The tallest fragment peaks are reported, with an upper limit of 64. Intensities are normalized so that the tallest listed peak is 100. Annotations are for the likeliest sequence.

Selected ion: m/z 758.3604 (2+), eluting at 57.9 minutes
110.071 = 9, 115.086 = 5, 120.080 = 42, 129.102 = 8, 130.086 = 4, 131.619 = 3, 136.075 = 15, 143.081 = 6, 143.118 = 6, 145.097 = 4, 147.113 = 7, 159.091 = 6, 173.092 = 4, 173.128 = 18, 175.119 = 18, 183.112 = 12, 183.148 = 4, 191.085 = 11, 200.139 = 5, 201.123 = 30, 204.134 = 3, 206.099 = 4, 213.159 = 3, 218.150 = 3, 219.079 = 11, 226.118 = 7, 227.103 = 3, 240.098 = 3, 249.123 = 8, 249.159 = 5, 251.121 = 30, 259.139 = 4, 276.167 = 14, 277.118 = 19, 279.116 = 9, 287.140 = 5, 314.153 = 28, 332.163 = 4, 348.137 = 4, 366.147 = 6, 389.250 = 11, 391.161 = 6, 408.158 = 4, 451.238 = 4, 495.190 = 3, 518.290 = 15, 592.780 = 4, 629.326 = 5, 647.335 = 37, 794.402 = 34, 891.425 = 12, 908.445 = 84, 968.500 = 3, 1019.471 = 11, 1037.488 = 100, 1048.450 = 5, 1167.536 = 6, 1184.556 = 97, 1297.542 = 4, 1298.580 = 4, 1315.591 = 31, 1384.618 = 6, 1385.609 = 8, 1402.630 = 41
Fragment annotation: 120.080: imm F; 173.128: a2; 175.119: y1; 183.112: b2-H2O; 191.085: internal-SM-CO; 201.123: b2; 219.079: internal-SM; 249.123: internal-FE-CO; 251.121: internal-MF-CO; 259.139: y2-NH3; 276.167: y2; 277.118: internal-FE; 279.116: internal-MF; 314.153: b3-H2O; 332.163: b3; 348.137: internal-SMF-H2O; 366.147: internal-SMF; 389.250: y3; 391.161: internal-FEN; 408.158: internal-MFE; 495.190: internal-SMFE; 518.290: y4; 592.780: y9^2; 629.326: y5-H2O; 647.335: y5; 794.402: y6; 891.425: y7-NH3; 908.445: y7; 1019.471: y8-H2O; 1037.488: y8; 1167.536: y9-NH3; 1184.556: y9; 1298.580: y10-NH3; 1315.591: y10; 1384.618: y11-H2O; 1385.609: y11-NH3; 1402.630: y11
Rank 1: ISMFENFEEITR - 0.99
Mods: none
Elemental formula: C67H102N16O22S
Calculated monoisotopic mass: 1514.7075 Da
Cleavages seen: 11 of 11
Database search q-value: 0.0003
Measured neutral mass: 1514.706 Da
Order taken from the database: none

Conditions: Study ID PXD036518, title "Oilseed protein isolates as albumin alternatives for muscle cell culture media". Sample conditions: organism: Brassica napus; material: rapeseed protein isolate; extract: alkaline extraction, acid precipitation, soluble at pH 7.2, ultrafiltration 3 kDa. The protease here was trypsin. Instrument used: Orbitrap Exploris 480. Fragmentation used: HCD.